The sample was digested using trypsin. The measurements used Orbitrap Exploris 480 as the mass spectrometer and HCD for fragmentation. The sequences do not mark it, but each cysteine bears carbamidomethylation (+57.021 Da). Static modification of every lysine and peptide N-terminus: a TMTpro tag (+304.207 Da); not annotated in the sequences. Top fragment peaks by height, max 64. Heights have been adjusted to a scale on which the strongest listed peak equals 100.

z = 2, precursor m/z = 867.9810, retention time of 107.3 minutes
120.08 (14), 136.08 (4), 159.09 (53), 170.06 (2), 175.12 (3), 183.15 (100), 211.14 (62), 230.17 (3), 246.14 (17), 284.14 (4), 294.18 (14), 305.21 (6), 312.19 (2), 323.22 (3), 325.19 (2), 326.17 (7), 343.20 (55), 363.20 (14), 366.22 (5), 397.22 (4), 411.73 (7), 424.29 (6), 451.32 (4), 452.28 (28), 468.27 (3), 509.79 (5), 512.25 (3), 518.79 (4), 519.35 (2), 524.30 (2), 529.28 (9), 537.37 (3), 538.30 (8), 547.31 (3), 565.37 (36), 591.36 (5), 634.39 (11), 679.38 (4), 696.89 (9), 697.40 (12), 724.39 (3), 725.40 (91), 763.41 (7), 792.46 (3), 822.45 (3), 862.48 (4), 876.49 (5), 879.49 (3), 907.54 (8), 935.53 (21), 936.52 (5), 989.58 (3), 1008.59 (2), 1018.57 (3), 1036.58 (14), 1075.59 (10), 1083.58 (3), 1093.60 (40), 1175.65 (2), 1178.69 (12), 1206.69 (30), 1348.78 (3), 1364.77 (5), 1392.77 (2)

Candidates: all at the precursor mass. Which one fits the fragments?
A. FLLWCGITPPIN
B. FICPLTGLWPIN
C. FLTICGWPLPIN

Option: B; peptide: FICPLTGLWPIN. Matched b and y ions per candidate: 5 for A, 12 for B and 5 for C.

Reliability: high, 99%
Matched peaks: 120.08 immonium F; 159.09 immonium W; 183.15 internal PL-28; 211.14 internal PL; 246.14 y2; 284.14 internal WP; 294.18 internal PLT-18; 305.21 cleaved tag; 312.19 internal PLT; 325.19 y3-18; 326.17 y3-17; 343.20 y3; 397.22 internal LWP; 424.29 a1; 452.28 b1; 512.25 y4-17; 529.28 y4; 537.37 a2; 565.37 b2; 697.40 a3; 725.40 b3; 822.45 b4; 907.54 a5; 935.53 b5; 1008.59 a6; 1018.57 b6-18; 1036.58 b6; 1075.59 b7-18; 1093.60 b7; 1178.69 a8; 1206.69 b8; 1364.77 a9; 1392.77 b9